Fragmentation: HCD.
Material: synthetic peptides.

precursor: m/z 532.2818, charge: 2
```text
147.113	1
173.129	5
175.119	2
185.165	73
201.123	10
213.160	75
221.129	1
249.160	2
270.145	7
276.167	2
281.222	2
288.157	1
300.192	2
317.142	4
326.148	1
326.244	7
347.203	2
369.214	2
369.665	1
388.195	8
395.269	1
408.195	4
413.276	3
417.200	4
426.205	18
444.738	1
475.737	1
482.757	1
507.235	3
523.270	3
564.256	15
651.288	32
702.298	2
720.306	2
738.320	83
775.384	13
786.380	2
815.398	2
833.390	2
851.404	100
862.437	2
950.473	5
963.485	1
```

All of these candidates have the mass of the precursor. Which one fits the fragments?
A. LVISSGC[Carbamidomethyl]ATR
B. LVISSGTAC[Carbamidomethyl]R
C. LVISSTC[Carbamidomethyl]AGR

Best fit: A
The counts of b and y ions that match are 16 for A, 14 for B and 13 for C.

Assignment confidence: 99%
Fragment annotation: y8 (851.404), y7 (738.320), b2 (213.160), a2 (185.165), y6 (651.288), y8(2+) (426.205), y5 (564.256), internal IS (201.123), b3 (326.244), internal ISS-H2O (270.145), y9 (950.473), internal IS-CO (173.129), y6-H2O(2+) (317.142), y8-H2O(2+) (417.200), b4 (413.276), y4 (507.235), y1 (175.119), y8-H2O (833.390), y7-H2O (720.306), internal VIS (300.192), y2 (276.167), y3 (347.203), y6(2+) (326.148), y7(2+) (369.665), y9(2+) (475.737), b4-H2O (395.269), internal ISS (288.157)